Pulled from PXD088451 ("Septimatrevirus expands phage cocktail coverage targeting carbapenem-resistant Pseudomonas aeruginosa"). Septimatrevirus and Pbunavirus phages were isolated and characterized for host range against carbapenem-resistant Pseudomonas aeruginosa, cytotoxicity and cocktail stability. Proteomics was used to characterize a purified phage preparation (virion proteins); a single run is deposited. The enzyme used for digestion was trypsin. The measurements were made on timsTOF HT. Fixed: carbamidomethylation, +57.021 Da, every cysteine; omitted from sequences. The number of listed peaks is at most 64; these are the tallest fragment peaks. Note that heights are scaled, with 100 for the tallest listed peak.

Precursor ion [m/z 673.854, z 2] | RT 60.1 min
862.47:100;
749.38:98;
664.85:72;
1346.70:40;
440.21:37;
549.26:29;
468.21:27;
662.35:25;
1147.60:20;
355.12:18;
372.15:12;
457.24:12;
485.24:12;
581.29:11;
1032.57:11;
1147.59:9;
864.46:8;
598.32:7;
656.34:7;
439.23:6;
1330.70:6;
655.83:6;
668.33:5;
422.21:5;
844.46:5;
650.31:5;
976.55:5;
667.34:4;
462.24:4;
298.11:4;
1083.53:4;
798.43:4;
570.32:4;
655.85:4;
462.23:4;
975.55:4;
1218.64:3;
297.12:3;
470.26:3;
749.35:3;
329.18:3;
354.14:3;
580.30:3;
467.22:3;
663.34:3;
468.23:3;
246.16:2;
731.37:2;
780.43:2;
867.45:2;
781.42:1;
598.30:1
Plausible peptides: {"QADGILSLSTDAR": "confident"}
Modified residues: none
Matched intensity: 83%
Backbone bonds with an ion: 10 of 12
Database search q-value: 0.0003
Observed mass: 1345.693 Da
Identified fragments: 246.16 = y2; 297.12 = b3-H2O; 298.11 = b3-NH3; 354.14 = b4-H2O; 355.12 = b4-NH3; 372.15 = b4; 457.24 = a5; 462.23 = y4; 467.22 = b5-H2O; 468.21 = b5-NH3; 485.24 = b5; 549.26 = y5; 570.32 = a6; 580.30 = b6-H2O; 581.29 = b6-NH3; 598.32 = b6; 662.35 = y6; 664.85 = precursor-H2O++; 667.34 = b7-H2O; 668.33 = b7-NH3; 731.37 = y7-H2O; 749.38 = y7; 780.43 = b8-H2O; 781.42 = b8-NH3; 798.43 = b8; 844.46 = y8-H2O; 862.47 = y8; 867.45 = b9-H2O; 975.55 = y9; 1032.57 = y10; 1083.53 = b11-H2O; 1147.60 = y11; 1218.64 = y12; 1346.70 = precursor